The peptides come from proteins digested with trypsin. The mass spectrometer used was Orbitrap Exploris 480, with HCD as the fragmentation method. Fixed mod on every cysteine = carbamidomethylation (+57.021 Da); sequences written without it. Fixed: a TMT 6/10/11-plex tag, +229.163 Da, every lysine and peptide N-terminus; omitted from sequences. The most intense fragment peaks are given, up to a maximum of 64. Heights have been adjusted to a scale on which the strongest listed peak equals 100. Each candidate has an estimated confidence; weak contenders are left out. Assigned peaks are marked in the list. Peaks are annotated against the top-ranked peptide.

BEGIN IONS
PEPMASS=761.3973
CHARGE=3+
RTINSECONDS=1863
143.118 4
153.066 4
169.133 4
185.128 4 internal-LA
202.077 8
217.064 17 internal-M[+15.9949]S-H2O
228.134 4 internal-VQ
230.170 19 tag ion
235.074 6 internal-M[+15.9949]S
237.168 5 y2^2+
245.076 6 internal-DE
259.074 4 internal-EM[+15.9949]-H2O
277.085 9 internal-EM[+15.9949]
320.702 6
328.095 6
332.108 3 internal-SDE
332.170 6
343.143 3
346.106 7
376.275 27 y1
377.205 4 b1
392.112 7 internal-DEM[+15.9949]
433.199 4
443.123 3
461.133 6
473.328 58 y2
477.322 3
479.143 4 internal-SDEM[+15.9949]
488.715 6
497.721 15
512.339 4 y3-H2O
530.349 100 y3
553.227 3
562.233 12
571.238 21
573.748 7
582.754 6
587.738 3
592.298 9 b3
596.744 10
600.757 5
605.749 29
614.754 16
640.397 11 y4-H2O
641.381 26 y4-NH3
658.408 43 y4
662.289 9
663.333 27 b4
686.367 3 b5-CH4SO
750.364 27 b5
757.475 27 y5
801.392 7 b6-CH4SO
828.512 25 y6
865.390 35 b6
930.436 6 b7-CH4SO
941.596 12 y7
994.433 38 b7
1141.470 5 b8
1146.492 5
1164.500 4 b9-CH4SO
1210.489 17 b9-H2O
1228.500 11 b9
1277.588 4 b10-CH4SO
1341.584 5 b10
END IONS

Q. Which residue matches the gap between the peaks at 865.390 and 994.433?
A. The difference is 129.043, which corresponds to glutamate (E), residue mass 129.043.

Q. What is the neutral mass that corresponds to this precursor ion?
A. From (m/z − 1.00728) × 3 we get 2281.170 Da.

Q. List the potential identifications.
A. M[+15.9949]TNASDEM[+15.9949]SLLAVQGPK
Match confidence: firm, 99%